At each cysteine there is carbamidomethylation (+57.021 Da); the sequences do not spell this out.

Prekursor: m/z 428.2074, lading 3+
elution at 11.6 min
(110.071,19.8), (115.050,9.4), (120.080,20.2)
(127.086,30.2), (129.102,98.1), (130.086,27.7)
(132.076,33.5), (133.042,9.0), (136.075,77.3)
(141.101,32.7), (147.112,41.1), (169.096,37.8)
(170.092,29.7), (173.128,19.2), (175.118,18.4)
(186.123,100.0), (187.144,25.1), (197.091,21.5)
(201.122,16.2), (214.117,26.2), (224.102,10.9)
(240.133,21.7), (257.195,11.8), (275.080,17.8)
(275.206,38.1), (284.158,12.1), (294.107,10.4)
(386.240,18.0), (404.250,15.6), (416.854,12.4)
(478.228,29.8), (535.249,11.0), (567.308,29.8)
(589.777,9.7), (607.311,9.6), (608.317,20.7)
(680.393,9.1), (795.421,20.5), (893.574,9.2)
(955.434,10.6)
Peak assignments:
| m/z | ion |
|---|---|
| 147.11 | y1 +K |
| 275.21 | y2 +K |
| 404.25 | y3 +E |
| 567.31 | y4 +Y |
| 284.16 | y4^2 |
| 680.39 | y5 +L |
| 795.42 | y6 +D |
| 478.23 | y7^2 +C |
| 535.25 | y8^2 +N |
| 214.12 | b2 +NV |
| 129.10 | y1-H2O |
| 130.09 | y1-NH3 |
| 257.20 | y2-H2O |
| 386.24 | y3-H2O |
| 197.09 | b2-NH3 |
| 186.12 | a2 |
| 275.08 | internal NC |
| 133.04 | Imm-C(cam) |
| 136.08 | Imm-Y |
Rank 1: NVNCDLYEKK
How sure: confident, 99%
PTMs: only the fixed ones
Elemental formula: C54H87N15O19S
Cleavages seen: 8 of 9
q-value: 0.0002
Residues whose order the peaks leave open: N1-V2

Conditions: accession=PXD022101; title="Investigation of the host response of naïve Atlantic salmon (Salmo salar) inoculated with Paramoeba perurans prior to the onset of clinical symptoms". organism=Salmo salar. Experimental condition: material: blood serum. Peptides were generated by digestion with trypsin. Acquisition: HCD on Q Exactive.